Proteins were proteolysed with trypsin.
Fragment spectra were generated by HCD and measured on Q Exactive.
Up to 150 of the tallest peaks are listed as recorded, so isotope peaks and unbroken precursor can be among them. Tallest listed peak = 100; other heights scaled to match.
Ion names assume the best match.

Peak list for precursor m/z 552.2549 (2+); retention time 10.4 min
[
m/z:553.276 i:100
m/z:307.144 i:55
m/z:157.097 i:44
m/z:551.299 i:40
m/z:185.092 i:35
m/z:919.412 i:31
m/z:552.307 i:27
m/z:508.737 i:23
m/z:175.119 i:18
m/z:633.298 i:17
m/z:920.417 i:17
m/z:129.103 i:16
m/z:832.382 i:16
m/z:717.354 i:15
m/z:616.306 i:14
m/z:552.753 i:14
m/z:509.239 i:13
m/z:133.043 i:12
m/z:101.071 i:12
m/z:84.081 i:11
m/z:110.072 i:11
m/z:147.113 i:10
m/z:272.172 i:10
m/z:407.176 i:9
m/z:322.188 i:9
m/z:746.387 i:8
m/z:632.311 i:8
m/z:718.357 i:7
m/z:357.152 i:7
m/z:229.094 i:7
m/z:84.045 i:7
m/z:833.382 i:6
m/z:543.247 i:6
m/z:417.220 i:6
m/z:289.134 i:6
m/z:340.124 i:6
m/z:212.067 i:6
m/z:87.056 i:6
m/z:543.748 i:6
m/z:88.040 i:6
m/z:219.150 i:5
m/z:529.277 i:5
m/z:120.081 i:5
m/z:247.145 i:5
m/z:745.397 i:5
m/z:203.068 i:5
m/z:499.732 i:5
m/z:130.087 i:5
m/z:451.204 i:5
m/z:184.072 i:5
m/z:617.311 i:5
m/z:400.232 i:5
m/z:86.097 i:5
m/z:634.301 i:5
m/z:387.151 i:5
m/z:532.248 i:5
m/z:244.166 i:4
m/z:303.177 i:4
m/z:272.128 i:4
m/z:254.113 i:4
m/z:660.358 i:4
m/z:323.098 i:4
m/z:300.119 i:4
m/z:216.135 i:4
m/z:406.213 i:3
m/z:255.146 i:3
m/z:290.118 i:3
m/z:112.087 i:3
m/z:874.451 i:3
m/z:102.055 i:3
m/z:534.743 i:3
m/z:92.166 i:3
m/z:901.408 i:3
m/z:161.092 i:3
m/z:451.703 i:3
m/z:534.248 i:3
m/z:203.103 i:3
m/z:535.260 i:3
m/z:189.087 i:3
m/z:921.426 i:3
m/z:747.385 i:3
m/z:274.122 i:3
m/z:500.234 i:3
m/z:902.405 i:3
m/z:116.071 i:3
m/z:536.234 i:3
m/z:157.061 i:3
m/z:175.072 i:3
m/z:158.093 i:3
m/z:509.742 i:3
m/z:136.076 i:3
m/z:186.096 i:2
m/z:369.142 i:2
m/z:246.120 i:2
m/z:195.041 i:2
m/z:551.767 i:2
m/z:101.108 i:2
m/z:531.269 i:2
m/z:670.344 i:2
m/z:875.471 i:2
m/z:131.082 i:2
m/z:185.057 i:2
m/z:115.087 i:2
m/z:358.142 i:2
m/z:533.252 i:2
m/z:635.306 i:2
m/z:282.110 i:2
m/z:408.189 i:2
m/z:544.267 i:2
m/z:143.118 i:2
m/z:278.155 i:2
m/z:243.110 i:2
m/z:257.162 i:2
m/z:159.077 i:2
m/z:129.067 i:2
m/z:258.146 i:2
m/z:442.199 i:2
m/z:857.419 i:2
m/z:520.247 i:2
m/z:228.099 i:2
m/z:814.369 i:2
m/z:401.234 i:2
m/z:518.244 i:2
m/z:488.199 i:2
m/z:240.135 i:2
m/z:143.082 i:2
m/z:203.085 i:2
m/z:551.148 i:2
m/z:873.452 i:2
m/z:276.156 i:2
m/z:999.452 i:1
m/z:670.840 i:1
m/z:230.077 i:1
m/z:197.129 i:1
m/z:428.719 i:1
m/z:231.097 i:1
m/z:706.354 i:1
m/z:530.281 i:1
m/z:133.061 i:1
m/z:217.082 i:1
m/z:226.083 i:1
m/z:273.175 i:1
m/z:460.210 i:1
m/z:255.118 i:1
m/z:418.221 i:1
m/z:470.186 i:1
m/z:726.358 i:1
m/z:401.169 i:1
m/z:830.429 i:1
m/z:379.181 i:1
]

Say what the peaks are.
y(1) +R (175.119); y(2) +P (272.172); y(3) +Q (400.232); y(4) +E (529.277); y(5) +S (616.306); y(6) +T (717.354); y(7) +D (832.382); y(8) +S (919.412); y(8)²⁺ (460.210); y(9)²⁺ +P (508.737); b(2) +SP (185.092); b(3) +S (272.128); b(4) +D (387.151); b(5) +T (488.199); y(1)-NH3 (158.093); y(2)-NH3 (255.146); y(7)-H2O (814.369); y(8)-H2O (901.408); y(8)-H2O²⁺ (451.204); y(9)-H2O²⁺ (499.732); b(3)-H2O (254.113); b(4)-H2O (369.142); b(5)-H2O (470.186); a(2) (157.097); prec-H2O²⁺ (543.247); int(PSD-H2O) (282.110); int(PSD) (300.119); int(PSDT) (401.169); Imm-E-H2O (84.045); Imm-D (88.040); Imm-Q (101.071); Imm-E (102.055); Imm-R-NH3 (112.087); b(2) M+1 (186.096); b(3)-H2O M+1 (255.118); y(2) M+1 (273.175); y(3) M+1 (401.234); y(8)-H2O²⁺ M+1 (451.703); y(9)-H2O²⁺ M+1 (500.234); y(9)²⁺ M+1 (509.239); y(9)²⁺ M+2 (509.742); y(4) M+1 (530.281); prec-H2O²⁺ M+1 (543.748); y(5) M+1 (617.311); y(6) M+1 (718.357); y(7) M+1 (833.382); y(8)-H2O M+1 (902.405); y(8) M+1 (920.417); y(8) M+2 (921.426)

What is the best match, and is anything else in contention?
SPSDTSEQPR - 99%